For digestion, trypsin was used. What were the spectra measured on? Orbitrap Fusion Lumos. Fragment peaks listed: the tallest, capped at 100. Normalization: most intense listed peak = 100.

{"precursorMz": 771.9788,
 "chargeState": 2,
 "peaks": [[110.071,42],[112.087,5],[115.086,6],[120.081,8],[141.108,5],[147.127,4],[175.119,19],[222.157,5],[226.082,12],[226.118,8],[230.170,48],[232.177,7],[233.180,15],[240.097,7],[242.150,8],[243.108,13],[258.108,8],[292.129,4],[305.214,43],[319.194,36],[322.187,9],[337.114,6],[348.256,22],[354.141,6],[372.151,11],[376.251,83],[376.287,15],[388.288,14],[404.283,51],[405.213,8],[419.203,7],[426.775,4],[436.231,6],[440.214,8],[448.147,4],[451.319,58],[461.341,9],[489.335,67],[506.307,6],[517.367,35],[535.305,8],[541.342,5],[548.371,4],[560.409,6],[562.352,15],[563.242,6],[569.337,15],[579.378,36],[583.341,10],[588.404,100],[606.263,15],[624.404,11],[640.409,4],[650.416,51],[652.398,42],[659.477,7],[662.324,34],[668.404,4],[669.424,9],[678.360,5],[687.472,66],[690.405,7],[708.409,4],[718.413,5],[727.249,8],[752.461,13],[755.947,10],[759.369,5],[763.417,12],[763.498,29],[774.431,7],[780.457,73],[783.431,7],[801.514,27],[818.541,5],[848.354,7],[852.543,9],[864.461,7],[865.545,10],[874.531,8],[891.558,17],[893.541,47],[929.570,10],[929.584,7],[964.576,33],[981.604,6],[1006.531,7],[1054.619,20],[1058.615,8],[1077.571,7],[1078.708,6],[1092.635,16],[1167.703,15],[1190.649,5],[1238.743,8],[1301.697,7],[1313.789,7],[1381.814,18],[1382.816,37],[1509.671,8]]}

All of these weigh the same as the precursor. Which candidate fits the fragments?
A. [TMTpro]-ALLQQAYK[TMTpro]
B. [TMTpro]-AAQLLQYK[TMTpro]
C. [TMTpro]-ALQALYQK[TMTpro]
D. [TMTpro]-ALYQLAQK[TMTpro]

D
Looking at matched b and y ions, we get 7 for A, 6 for B, 9 for C and 14 for D.

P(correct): 99%
Fragment annotation: 451.319 = y1, 579.378 = y2, 650.416 = y3, 763.498 = y4, 891.558 = y5, 1054.619 = y6, 1167.703 = y7, 376.251 = b1, 489.335 = b2, 652.398 = b3, 780.457 = b4, 893.541 = b5, 964.576 = b6, 1092.635 = b7, 562.352 = y2-NH3, 874.531 = y5-NH3, 348.256 = a1, 461.341 = a2, 624.404 = a3, 752.461 = a4, 865.545 = a5, 405.213 = internal LYQ, 305.214 = whole tag